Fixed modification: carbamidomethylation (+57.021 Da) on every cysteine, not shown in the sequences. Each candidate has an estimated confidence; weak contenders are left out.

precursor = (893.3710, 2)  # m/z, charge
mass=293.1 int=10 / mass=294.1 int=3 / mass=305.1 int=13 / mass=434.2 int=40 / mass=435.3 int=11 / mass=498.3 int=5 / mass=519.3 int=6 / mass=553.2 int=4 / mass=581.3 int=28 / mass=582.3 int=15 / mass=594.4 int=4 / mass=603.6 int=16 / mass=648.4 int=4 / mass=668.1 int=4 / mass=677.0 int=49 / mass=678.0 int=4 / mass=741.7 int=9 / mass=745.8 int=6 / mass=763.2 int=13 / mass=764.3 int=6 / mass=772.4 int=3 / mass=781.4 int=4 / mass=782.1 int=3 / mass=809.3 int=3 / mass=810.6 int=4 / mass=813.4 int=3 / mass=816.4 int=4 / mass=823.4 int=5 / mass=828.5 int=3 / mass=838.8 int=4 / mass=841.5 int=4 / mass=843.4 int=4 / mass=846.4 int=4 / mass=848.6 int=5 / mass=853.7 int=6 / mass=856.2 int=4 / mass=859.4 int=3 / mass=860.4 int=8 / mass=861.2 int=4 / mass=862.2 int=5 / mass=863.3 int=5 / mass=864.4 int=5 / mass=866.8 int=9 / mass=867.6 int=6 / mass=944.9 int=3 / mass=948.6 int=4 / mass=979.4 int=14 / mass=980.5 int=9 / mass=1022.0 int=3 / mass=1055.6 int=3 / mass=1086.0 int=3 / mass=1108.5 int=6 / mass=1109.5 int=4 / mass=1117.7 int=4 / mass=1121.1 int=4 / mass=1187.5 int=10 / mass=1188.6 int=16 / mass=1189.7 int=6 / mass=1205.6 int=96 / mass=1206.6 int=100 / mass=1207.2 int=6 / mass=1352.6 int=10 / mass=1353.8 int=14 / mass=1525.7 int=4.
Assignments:
519.3 y4
648.4 y5
763.2 y6
979.4 y8
1108.5 y9
1205.6 y10
603.6 y10++
1352.6 y11
677.0 y11++
741.7 y12++
305.1 b2
434.2 b3
581.3 b4
860.4 y7-H2O
1187.5 y10-H2O
553.2 a4
435.3 b3 isotope
764.3 y6 isotope
980.5 y8 isotope
1109.5 y9 isotope
Proposed sequence: (fo)-IYEFPETDDEEENK (prob. 0.90)
Modifications: formylation on the N-terminus
Chemical formula: C77H108N16O33
Precursor error: +0.5 ppm
Matched intensity: 52%
Bond coverage: 8 of 13
Observed mass: 1784.727 Da
Residues whose order the peaks leave open: I1-Y2, T7-D8, E11-K14

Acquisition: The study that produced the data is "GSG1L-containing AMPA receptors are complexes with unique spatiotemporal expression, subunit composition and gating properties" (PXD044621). Species sampled: Rattus norvegicus. The sample: material: brain membranes; extract: affinity purified protein complexes, in-gel tryptic digest. Enzymatic digestion was performed using trypsin. The measurements were made on LTQ Orbitrap Elite. MS2 resolution: low (0.5 m/z tolerance).